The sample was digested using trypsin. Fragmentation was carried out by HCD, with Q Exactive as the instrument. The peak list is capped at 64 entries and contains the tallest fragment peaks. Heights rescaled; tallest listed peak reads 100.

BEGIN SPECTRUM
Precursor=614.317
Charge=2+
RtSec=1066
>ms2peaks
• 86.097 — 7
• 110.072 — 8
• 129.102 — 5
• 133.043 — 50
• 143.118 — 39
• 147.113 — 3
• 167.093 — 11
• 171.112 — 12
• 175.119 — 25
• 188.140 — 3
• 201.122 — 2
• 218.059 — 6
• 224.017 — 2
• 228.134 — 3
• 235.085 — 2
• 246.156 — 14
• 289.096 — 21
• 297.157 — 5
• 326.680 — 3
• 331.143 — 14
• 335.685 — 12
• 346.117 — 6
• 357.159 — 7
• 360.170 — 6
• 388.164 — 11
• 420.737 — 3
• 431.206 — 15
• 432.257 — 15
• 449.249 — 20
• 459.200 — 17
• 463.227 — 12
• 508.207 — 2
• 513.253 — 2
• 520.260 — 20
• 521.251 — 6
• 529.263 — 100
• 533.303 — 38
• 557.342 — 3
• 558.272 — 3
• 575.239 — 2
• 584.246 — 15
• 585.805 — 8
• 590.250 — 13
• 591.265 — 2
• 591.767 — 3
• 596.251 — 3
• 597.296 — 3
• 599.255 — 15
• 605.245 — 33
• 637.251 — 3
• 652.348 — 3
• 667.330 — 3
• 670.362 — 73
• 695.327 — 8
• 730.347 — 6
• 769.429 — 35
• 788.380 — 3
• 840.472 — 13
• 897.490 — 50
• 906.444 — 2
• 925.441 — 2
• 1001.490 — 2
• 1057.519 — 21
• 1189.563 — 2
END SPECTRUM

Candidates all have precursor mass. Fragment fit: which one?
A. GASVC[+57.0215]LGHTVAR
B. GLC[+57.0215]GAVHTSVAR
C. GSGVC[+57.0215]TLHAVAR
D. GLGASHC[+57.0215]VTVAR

Answer B: GLC[+57.0215]GAVHTSVAR.

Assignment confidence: 99%
Peak annotations: 86.097 = L/I immonium; 110.072 = H immonium; 133.043 = C(cam) immonium; 143.118 = a2; 171.112 = b2; 175.119 = y1; 218.059 = internal C[+57.0215]G; 228.134 = internal GAV; 246.156 = y2; 289.096 = internal C[+57.0215]GA; 326.680 = y6-H2O 2+; 331.143 = b3; 335.685 = y6 2+; 360.170 = a4; 388.164 = b4; 420.737 = y8 2+; 431.206 = a5; 432.257 = y4; 449.249 = y9 2+; 459.200 = b5; 520.260 = y10-H2O 2+; 529.263 = y10 2+; 533.303 = y5; 558.272 = b6; 585.805 = y11 2+; 652.348 = y6-H2O; 667.330 = a7; 670.362 = y6; 695.327 = b7; 769.429 = y7; 840.472 = y8; 897.490 = y9; 1057.519 = y10